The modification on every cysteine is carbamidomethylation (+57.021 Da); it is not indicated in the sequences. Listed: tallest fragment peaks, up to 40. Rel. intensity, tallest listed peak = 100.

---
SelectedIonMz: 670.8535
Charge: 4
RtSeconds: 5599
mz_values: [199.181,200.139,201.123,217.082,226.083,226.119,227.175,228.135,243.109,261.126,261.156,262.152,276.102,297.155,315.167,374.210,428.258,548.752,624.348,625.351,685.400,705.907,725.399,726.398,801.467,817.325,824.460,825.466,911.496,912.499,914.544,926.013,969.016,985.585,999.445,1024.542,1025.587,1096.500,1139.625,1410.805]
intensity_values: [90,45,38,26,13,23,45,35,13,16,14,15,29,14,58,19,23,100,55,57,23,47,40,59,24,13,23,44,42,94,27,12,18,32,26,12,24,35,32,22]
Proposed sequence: LLM(+15.99)QNQSSTNHPGASIALSRPSLNK (prob. 90%)
Molecular formula: C112H190N36O38S | Explained intensity: 27% | Bonds covered: 8 of 24 | Source protein: SOSS complex subunit C (INIP, Q9NRY2) | Location: 29-53 | Taxon: Homo sapiens | Observed mass: 2679.385 Da | Stretches of unproven order: Q4-Q6, S7-H11, P12-I16, S19-L23, N24-K25
Labelled peaks:
* 199.181 = a2
* 226.119 = int. PGA
* 227.175 = b2
* 261.156 = y2
* 374.210 = b3
* 705.907 = y14++
* 801.467 = y7
* 914.544 = y8
* 969.016 = y19++
* 985.585 = y9
* 1024.542 = y20-NH3++
* 1410.805 = y14
Probably mixed in: TVNLSVTPSPAPR, 2+, precursor 669.87. Ions: b2 201.123, b3 315.167, y6 624.348, y7 725.399, y8 824.460, y9 911.496

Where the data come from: The analysed material came from Homo sapiens. Experimental condition: material: cell line; strain: JHOS2. Digestion of the proteins employed trypsin. Fragmentation | HCD.